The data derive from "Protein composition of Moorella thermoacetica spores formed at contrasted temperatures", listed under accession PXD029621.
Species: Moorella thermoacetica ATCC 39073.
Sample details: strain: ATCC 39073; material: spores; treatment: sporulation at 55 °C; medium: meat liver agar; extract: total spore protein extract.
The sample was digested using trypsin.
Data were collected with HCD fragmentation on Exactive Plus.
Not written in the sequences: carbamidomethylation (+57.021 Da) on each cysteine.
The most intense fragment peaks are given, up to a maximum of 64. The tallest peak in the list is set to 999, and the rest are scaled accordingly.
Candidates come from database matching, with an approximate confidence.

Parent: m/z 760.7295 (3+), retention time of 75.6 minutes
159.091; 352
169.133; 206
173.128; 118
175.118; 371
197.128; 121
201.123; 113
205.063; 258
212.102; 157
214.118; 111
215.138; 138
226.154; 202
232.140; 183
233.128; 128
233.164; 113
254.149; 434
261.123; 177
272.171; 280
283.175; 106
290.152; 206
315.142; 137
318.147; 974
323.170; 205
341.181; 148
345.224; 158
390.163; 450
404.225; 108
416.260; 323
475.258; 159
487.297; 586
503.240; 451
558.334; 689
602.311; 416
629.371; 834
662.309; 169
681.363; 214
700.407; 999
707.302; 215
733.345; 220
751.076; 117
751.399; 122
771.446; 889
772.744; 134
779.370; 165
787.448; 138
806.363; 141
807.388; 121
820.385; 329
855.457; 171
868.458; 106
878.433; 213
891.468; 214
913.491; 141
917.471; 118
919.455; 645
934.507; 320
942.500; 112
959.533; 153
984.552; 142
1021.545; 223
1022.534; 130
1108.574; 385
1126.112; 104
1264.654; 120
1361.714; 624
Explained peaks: y(1) (175.12) | y(2) (232.14) | y(3) (345.22) | y(4) (416.26) | y(5) (487.30) | y(6) (558.33) | y(7) (629.37) | y(8) (700.41) | y(9) (771.45) | y(10) (934.51) | y(11) (1021.55) | y(12) (1108.57) | y(14) (1264.65) | y(15) (1361.71) | y(15)++ (681.36) | b(2) (205.06) | b(3) (318.15) | b(6) (707.30) | b(7) (820.39) | b(8) (919.46) | b(3)-CH4SO (254.15) | b(8)-CH4SO (855.46) | a(3) (290.15) | VP-CO internal (169.13) | VP internal (197.13) | AAA internal (214.12) | PY-CO internal (233.13) | PY internal (261.12) | PGVS internal (341.18) | PYE internal (390.16)
Interpretation: M[+15.9949]GIPYEIVPGVSSYAAAAAAIGR - confident, 99%
Chemical formula: C102H162N26O31S; Theoretical neutral mass: 2279.1620 Da; Intensity explained: 66%; Backbone bonds with an ion: 18 of 22; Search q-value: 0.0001